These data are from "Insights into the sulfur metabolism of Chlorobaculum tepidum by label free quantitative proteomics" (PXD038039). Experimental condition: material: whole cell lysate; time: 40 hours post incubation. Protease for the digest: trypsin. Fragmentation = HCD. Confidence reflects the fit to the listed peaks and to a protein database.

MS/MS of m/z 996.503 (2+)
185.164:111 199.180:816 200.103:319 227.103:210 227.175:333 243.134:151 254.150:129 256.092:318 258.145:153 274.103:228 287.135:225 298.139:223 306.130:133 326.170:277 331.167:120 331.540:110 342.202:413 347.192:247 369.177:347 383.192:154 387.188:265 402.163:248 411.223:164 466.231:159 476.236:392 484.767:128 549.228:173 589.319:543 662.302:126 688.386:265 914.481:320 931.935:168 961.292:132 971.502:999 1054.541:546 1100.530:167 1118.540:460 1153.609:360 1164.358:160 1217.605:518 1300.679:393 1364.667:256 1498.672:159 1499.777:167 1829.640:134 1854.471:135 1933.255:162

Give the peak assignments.
199.180 (a_2+), 200.103 (int(AQ)), 227.103 (int(PE)), 227.175 (b_2+), 243.134 (int(LE)), 256.092 (int(DSA-H2O)), 258.145 (y_2-H2O+), 274.103 (int(DSA)), 287.135 (int(SAQ)), 326.170 (int(PEV)), 342.202 (b_3+), 347.192 (y_3+), 383.192 (int(GPEV)), 387.188 (int(IDSA)), 402.163 (int(DSAQ)), 411.223 (b_4-H2O+), 476.236 (y_4+), 589.319 (y_5+), 688.386 (y_6+), 914.481 (y_8+), 971.502 (y_9+), 1054.541 (y_10-CH4SO+), 1100.530 (y_10-H2O+), 1118.540 (y_10+), 1153.609 (y_11-CH4SO+), 1217.605 (y_11+), 1300.679 (y_12-CH4SO+), 1364.667 (y_12+), 1499.777 (y_14-CH4SO+)

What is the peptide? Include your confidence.
IIDSAQFVM[+15.9949]GPEVLEAEK
Est. probability: 99%
Runners-up: none

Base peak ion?
Peak m/z 971.502 -> y_9+: the last 9 residues (GPEVLEAEK), charge 1+.

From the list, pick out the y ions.
y3, y4, y5, y6, y8, y9, y10, y11 and y12.

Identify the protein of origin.
DegT/DnrJ/EryC1/StrS family protein (CT1477, Q8KCE5), residues 24 to 41.

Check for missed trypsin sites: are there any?
None present.